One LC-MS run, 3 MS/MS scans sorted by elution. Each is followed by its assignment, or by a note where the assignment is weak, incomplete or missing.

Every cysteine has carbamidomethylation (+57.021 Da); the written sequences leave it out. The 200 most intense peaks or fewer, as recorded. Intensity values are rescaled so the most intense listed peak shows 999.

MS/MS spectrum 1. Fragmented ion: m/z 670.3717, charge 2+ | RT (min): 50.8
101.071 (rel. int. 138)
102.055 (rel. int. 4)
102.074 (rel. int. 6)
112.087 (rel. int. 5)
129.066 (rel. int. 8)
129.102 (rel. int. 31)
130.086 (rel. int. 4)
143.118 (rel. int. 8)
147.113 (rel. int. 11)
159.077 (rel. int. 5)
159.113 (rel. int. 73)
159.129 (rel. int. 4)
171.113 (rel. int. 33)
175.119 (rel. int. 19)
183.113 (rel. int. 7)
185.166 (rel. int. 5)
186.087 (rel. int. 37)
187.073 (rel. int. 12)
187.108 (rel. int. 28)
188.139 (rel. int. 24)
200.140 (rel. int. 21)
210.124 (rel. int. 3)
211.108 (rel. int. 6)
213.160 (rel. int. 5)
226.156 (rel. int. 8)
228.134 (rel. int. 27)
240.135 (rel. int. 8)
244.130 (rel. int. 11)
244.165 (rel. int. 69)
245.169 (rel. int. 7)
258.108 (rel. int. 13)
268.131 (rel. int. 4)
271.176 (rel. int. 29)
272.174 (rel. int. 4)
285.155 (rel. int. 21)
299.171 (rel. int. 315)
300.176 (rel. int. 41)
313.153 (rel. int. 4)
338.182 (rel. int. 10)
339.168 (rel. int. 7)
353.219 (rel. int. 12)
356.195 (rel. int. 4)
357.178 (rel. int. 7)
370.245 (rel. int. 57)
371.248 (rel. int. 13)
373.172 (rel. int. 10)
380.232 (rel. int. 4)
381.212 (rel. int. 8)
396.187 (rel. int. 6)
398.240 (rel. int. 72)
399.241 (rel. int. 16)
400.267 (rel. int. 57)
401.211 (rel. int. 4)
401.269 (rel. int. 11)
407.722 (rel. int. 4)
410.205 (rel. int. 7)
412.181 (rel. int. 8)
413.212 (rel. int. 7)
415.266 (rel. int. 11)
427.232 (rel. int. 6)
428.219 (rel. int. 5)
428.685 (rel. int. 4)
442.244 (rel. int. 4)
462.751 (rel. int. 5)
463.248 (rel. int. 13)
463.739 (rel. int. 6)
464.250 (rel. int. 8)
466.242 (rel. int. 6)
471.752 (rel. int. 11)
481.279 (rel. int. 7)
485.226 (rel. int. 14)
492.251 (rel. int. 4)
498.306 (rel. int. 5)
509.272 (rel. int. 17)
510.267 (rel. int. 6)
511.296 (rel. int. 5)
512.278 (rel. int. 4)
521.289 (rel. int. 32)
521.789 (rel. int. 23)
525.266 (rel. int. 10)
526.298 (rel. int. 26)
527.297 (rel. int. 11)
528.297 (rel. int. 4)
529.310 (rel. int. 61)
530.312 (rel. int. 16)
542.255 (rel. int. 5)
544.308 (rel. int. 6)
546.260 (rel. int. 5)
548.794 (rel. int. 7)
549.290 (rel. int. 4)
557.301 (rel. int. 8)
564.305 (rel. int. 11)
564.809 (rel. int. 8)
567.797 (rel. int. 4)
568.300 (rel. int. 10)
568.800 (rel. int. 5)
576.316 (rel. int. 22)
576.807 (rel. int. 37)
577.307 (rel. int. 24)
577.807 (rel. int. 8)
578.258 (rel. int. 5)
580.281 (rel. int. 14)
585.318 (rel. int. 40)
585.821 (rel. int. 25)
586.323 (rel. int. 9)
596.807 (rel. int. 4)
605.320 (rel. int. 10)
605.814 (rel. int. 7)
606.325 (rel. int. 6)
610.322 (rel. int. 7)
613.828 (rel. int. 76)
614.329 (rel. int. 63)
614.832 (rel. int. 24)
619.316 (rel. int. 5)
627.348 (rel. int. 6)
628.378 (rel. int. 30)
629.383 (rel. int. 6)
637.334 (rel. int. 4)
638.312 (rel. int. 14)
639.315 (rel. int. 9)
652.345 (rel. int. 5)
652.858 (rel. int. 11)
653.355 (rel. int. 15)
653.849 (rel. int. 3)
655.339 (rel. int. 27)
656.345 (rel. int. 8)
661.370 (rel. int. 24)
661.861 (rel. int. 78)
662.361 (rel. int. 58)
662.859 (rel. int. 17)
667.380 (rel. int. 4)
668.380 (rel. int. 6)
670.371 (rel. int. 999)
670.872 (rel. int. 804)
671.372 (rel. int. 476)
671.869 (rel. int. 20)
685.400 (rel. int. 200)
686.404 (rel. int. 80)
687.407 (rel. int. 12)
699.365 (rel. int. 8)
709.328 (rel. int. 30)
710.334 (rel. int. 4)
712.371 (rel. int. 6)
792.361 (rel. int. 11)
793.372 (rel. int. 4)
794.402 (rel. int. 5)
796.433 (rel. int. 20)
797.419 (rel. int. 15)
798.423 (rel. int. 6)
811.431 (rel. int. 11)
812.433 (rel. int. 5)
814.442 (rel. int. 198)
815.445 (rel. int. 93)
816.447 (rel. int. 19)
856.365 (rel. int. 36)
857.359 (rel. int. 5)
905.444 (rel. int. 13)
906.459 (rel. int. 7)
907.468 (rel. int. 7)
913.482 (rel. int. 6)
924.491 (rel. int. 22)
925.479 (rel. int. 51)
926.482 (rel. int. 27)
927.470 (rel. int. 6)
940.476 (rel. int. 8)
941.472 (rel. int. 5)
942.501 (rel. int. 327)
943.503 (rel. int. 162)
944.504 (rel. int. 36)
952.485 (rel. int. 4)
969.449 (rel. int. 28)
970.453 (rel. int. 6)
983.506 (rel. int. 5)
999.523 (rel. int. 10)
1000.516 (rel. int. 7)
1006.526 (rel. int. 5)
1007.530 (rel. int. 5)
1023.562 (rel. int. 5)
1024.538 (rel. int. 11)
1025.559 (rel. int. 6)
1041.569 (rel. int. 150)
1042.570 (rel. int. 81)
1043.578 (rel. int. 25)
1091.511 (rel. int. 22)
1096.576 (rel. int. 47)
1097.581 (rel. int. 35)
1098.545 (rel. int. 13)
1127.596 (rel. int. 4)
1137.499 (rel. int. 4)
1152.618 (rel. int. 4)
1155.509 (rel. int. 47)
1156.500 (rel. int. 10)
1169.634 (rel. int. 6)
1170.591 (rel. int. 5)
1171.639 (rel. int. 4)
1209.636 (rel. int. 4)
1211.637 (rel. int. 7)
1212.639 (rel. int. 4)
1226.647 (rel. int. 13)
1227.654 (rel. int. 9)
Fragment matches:
101.071	Imm-Q
102.055	Imm-E
102.074	Imm-Q isotope
112.087	Imm-R-17
129.102	y(1)-18
130.086	y(1)-17
143.118	a(2)
147.113	y(1)
159.077	EG-28 internal
171.113	b(2)
186.087	GQ internal
187.073	EG internal
200.140	QV-28 internal
226.156	y(2)-18
228.134	QV internal
244.165	y(2)
245.169	y(2) isotope
258.108	QE internal
271.176	a(3)
285.155	GQV internal
299.171	b(3)
300.176	b(3) isotope
339.168	VQE-18 internal
356.195	QVQ internal
357.178	VQE internal
370.245	a(4)
371.248	a(4) isotope
380.232	b(4)-18
381.212	b(4)-17
398.240	b(4)
399.241	b(4) isotope
400.267	y(3)
401.269	y(3) isotope
407.722	y(7)^2+
413.212	GQVQ internal
442.244	GVER internal
462.751	y(8)-18^2+
471.752	y(8)^2+
498.306	a(5)
509.272	b(5)-17
511.296	y(4)-18
512.278	y(4)-17
521.289	y(9)^2+
521.789	y(9)^2+ isotope
526.298	b(5)
527.297	b(5) isotope
528.297	b(5) 2nd isotope
529.310	y(4)
530.312	y(4) isotope
548.794	b(10)^2+
549.290	b(10)^2+ isotope
576.316	y(10)-18^2+
576.807	y(10)-17^2+
577.307	y(10)-17^2+ isotope
577.807	y(10)-17^2+ 2nd isotope
585.318	y(10)^2+
585.821	y(10)^2+ isotope
586.323	y(10)^2+ 2nd isotope
605.320	y(11)-17^2+
613.828	y(11)^2+
614.329	y(11)^2+ isotope
614.832	y(11)^2+ 2nd isotope
627.348	a(6)
628.378	y(5)
629.383	y(5) isotope
637.334	b(6)-18
638.312	b(6)-17
639.315	b(6)-17 isotope
655.339	b(6)
656.345	b(6) isotope
661.370	parent-18^2+
661.861	parent-17^2+
662.361	parent-17^2+ isotope
662.859	parent-17^2+ 2nd isotope
670.371	parent^2+
670.872	parent^2+ isotope
671.372	parent^2+ 2nd isotope
671.869	parent^2+ 3rd isotope
685.400	y(6)
686.404	y(6) isotope
687.407	y(6) 2nd isotope
794.402	b(8)-17
796.433	y(7)-18
797.419	y(7)-17
798.423	y(7)-17 isotope
811.431	b(8)
812.433	b(8) isotope
814.442	y(7)
815.445	y(7) isotope
816.447	y(7) 2nd isotope
924.491	y(8)-18
925.479	y(8)-17
926.482	y(8)-17 isotope
940.476	b(9)
941.472	b(9) isotope
942.501	y(8)
943.503	y(8) isotope
944.504	y(8) 2nd isotope
1023.562	y(9)-18
1024.538	y(9)-17
1041.569	y(9)
1042.570	y(9) isotope
1043.578	y(9) 2nd isotope
1096.576	b(10)
1097.581	b(10) isotope
1169.634	y(10)
1226.647	y(11)
1227.654	y(11) isotope
Proposed sequence: LGQVQEGVERPK
Assignment confidence: very strong
Lower-ranked matches: -

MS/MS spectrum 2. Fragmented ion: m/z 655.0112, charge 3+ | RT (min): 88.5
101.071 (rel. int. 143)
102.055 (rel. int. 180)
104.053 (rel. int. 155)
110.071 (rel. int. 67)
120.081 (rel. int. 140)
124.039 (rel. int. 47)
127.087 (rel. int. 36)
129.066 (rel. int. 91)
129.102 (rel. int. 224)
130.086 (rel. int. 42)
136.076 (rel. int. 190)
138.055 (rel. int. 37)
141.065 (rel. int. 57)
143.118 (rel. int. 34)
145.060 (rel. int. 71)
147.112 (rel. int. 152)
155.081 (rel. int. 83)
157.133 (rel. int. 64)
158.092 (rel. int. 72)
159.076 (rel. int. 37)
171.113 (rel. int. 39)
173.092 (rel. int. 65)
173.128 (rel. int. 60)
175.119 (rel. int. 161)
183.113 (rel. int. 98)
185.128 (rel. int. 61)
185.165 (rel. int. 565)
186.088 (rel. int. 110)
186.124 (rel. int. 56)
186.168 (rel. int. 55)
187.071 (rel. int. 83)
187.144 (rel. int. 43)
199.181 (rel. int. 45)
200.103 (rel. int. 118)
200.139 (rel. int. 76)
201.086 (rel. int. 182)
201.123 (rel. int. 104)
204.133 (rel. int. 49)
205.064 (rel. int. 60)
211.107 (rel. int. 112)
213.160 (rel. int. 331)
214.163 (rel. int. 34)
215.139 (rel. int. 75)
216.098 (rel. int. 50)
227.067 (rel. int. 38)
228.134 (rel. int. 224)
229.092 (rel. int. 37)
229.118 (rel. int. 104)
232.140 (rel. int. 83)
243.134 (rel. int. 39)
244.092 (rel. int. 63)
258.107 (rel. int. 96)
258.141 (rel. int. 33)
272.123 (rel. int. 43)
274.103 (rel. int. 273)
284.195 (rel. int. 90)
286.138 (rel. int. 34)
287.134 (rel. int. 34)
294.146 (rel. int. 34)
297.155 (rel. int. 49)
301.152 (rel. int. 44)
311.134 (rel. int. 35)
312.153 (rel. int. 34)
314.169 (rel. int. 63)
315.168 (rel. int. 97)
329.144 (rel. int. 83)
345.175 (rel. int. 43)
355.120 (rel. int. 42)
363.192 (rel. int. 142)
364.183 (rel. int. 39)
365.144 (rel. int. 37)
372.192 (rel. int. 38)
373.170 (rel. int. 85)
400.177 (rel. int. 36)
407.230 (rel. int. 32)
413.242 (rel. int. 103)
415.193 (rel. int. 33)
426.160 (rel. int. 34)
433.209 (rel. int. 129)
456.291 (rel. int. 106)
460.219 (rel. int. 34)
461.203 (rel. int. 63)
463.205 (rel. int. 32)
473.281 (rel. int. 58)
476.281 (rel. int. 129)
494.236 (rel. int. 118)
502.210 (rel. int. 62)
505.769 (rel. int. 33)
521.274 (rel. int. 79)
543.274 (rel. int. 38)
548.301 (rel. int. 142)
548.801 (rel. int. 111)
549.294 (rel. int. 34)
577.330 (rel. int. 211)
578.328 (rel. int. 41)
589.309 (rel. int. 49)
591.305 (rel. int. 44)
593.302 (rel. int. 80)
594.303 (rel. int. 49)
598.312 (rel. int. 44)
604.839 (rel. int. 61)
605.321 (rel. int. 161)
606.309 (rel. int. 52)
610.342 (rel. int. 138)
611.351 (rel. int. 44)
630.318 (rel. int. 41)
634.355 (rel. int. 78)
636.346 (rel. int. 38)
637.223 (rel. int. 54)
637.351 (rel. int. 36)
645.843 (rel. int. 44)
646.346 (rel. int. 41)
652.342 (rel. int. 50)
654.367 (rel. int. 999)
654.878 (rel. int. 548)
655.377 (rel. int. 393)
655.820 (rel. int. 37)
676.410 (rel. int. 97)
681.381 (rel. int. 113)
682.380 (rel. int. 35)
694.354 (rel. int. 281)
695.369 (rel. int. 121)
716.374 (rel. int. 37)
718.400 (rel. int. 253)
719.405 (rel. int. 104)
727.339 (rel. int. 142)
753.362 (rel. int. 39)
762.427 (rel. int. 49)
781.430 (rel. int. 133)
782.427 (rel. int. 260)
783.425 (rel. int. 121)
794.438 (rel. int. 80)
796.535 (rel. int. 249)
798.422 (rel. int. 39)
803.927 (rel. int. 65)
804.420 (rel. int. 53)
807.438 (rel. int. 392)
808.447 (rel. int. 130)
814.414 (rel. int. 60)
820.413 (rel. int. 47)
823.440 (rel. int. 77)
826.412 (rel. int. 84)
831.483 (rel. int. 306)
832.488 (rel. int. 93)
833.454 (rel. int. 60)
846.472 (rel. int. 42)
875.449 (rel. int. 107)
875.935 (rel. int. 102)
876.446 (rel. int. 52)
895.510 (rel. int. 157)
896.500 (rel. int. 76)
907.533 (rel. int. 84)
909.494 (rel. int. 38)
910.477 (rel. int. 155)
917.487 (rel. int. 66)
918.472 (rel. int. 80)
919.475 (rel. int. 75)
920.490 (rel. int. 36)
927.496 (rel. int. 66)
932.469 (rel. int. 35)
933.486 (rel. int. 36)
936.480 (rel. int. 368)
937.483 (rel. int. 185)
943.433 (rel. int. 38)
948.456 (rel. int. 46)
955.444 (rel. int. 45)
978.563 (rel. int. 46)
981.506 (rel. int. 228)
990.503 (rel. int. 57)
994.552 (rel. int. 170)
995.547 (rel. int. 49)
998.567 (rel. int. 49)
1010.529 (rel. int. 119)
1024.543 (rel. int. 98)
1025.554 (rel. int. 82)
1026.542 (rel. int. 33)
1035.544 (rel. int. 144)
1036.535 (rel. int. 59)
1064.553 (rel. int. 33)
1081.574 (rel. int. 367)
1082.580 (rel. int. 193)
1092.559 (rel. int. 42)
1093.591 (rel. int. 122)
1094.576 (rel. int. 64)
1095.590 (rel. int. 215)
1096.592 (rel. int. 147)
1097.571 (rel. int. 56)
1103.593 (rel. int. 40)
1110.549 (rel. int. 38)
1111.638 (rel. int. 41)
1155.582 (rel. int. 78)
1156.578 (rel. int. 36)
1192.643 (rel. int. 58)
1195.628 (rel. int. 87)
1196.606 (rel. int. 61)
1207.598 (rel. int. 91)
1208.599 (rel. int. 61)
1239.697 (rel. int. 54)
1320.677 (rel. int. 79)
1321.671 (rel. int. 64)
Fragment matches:
102.055	Imm-E
104.053	Imm-M
158.092	y(1)-17
175.119	y(1)
185.165	a(2)
186.168	a(2) isotope
213.160	b(2)
214.163	b(2) isotope
272.123	GDV internal
286.138	IGD internal
297.155	EGK-18 internal
315.168	EGK internal
363.192	y(3)
461.203	EMVT internal
476.281	y(4)
577.330	y(5)
578.328	y(5) isotope
652.342	y(12)-17^2+
676.410	y(6)
716.374	y(13)-17^2+
794.438	b(8)-18
807.438	y(7)
808.447	y(7) isotope
875.449	y(16)^2+
918.472	y(8)-18
919.475	y(8)-18 isotope
927.496	b(9)
936.480	y(8)
937.483	y(8) isotope
1026.542	b(10)
1035.544	y(9)
1155.582	b(11)
1156.578	b(11) isotope
1207.598	y(11)
1208.599	y(11) isotope
1320.677	y(12)
1321.671	y(12) isotope
Proposed sequence: VIDEGKIGDVEMVTITSR isolated at M+1
Assignment confidence: very strong
Lower-ranked matches: -

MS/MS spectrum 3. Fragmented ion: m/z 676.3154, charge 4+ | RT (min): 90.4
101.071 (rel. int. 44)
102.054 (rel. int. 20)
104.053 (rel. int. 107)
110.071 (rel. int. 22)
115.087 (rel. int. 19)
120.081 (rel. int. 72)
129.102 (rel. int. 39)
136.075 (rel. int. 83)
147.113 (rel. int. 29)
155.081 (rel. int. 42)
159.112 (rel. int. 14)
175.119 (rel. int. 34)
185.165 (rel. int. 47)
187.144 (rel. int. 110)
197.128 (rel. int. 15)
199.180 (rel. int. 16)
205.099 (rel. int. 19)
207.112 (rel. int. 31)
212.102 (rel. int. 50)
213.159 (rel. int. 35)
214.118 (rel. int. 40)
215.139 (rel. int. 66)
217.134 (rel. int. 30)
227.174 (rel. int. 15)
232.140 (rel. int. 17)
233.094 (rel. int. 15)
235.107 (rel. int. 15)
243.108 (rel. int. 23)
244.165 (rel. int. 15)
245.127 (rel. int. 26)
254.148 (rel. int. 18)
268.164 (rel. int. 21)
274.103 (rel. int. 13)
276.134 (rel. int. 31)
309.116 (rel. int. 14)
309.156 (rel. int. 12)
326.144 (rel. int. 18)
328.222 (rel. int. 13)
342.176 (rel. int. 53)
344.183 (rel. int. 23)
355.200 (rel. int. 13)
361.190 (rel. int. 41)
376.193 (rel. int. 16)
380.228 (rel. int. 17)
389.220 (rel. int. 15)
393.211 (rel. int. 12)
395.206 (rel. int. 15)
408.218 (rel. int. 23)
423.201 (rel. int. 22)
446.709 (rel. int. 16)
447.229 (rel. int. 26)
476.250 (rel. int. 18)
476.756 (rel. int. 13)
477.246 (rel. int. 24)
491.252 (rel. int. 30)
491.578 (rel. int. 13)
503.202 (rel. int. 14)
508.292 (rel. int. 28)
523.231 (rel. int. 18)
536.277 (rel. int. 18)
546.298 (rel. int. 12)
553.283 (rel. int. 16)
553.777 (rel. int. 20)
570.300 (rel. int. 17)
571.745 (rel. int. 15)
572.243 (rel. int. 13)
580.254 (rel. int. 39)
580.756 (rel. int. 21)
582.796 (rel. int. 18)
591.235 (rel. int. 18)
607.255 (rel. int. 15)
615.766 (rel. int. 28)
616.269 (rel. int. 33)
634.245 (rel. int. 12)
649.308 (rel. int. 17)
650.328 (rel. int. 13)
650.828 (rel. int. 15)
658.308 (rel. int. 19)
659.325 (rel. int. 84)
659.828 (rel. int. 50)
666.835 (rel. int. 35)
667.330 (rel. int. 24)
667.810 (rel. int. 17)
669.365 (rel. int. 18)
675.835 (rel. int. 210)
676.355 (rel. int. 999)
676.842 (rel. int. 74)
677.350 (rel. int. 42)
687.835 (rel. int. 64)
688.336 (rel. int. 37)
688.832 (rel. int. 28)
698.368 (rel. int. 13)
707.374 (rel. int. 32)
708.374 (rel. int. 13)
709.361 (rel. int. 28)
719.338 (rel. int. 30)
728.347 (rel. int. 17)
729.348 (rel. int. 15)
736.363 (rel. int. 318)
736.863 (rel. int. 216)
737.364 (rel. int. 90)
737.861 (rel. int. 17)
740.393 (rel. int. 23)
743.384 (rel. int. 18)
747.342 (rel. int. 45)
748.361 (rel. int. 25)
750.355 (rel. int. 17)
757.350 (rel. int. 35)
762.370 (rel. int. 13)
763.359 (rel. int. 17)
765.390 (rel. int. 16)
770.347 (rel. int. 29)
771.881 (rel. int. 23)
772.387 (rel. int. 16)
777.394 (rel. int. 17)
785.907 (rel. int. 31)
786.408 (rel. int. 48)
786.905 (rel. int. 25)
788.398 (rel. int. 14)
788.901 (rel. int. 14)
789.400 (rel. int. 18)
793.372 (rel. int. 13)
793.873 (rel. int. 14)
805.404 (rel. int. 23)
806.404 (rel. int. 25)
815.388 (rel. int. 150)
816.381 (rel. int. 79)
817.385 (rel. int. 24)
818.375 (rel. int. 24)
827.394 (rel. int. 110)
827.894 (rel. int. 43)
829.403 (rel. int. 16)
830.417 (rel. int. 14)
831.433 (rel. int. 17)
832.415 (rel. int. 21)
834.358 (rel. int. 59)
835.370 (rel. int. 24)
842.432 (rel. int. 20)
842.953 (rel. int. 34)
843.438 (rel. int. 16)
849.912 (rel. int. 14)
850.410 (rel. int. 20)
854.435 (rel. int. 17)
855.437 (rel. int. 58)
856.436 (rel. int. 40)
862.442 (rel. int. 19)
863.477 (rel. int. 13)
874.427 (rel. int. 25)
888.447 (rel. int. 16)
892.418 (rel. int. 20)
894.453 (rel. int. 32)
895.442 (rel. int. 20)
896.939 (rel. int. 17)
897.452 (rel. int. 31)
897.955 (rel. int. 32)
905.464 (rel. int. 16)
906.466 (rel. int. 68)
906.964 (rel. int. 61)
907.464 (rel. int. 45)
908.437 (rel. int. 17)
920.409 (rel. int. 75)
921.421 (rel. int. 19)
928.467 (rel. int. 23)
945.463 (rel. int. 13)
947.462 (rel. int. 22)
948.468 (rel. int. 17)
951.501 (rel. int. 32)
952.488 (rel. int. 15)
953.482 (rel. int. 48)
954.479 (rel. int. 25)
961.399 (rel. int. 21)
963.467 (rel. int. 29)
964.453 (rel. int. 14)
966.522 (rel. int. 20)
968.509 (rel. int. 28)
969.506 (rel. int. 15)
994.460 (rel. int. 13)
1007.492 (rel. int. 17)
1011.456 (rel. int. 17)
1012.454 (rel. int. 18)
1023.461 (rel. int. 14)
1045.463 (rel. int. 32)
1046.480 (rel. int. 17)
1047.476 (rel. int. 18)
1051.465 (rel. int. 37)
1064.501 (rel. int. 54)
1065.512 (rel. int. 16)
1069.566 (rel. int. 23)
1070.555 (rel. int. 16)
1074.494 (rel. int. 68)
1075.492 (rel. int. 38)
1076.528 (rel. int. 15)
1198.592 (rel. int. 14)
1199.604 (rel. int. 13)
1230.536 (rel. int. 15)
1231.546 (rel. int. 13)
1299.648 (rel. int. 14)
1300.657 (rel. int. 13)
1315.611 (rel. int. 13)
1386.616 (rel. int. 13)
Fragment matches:
102.054	Imm-E
104.053	Imm-M
110.071	Imm-H
120.081	Imm-F
175.119	y(1)
212.102	GPG internal
232.140	y(2)
254.148	PGV internal
309.156	PGPG internal
326.144	PNN internal
355.200	PGVT internal
503.202	b(4)
523.231	b(9)^2+
571.745	b(10)-17^2+
572.243	b(10)-17^2+ isotope
580.254	b(10)^2+
580.756	b(10)^2+ isotope
591.235	y(5)
607.255	b(11)-17^2+
615.766	b(11)^2+
616.269	b(11)^2+ isotope
634.245	b(5)
650.328	y(12)-18^2+
650.828	y(12)-18^2+ isotope
659.325	y(12)^2+
659.828	y(12)^2+ isotope
687.835	y(13)^2+
688.336	y(13)^2+ isotope
688.832	y(13)^2+ 2nd isotope
719.338	y(6)
736.363	y(14)^2+
736.863	y(14)^2+ isotope
737.364	y(14)^2+ 2nd isotope
737.861	y(14)^2+ 3rd isotope
771.881	y(15)^2+
772.387	y(15)^2+ isotope
815.388	y(7)-17
832.415	y(7)
834.358	b(7)
1045.463	b(9)
1046.480	y(9)-18
1047.476	y(9)-17
1064.501	y(9)
1065.512	y(9) isotope
1230.536	b(11)
1231.546	b(11) isotope
1299.648	y(12)-18
1300.657	y(12)-18 isotope
Proposed sequence: MSFHMLSPNNAPGPGVTMLKDDEGR isolated at M+1
Assignment confidence: weak
Lower-ranked matches: MSFHMLSPNN[+0.9840]APGPGVTMLKDDEGR [very weak]
A deamidated peptide is hard to tell from a heavier isotope of the unmodified one.

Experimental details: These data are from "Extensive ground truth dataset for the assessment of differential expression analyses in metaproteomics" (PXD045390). Cleaved with trypsin. Acquisition details: instrument Orbitrap Exploris 480, fragmentation HCD.